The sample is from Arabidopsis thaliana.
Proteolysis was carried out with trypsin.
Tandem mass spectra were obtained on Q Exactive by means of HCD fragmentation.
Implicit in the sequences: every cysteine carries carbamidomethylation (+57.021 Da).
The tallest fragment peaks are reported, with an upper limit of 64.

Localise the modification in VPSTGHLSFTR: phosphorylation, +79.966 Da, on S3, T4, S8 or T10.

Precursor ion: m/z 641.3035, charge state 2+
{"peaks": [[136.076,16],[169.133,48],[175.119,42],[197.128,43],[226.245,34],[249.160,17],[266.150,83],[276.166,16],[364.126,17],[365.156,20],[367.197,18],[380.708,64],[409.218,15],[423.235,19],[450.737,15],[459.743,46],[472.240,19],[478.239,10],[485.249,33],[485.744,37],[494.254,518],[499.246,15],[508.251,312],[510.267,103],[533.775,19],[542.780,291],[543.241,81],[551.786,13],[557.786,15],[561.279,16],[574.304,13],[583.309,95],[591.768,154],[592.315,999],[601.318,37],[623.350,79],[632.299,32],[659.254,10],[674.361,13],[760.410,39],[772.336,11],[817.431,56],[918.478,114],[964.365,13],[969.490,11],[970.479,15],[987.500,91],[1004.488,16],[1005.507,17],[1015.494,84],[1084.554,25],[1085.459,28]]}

The modification resides on S3; written in full, VPS(+79.97)TGHLSFTR. The modification must be on S3, not on T4, to fit b(3) at 364.126, y(8)++ at 459.743 and y(8) at 918.478. Placement on S3 fits y(4) at 510.267, y(5) at 623.350 and y(8) at 918.478; placement on S8 does not. On the basis of y(4) at 510.267, y(5) at 623.350 and y(8) at 918.478, the site that fits is S3, not T10.

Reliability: 0.99
Peaks accounted for: y(1) = 175.12, y(2) = 276.17, y(3) = 423.24, y(4) = 510.27, y(5) = 623.35, y(6) = 760.41, y(6)++ = 380.71, y(7) = 817.43, y(7)++ = 409.22, y(8) = 918.48, y(8)++ = 459.74, y(9)++ = 543.24, y(10)++ = 591.77, b(2) = 197.13, b(3) = 364.13, b(6) = 659.25, b(7) = 772.34, y(8)-H2O++ = 450.74, y(9)-H3PO4 = 987.50, y(9)-H3PO4++ = 494.25, y(10)-H3PO4 = 1084.55, y(10)-H3PO4++ = 542.78, b(3)-H3PO4 = 266.15, b(4)-H3PO4 = 367.20, b(6)-H3PO4 = 561.28, b(7)-H3PO4 = 674.36, a(2) = 169.13, parent-H3PO4++ = 592.32, parent-H2O++ = 632.30, internal HLSF = 485.25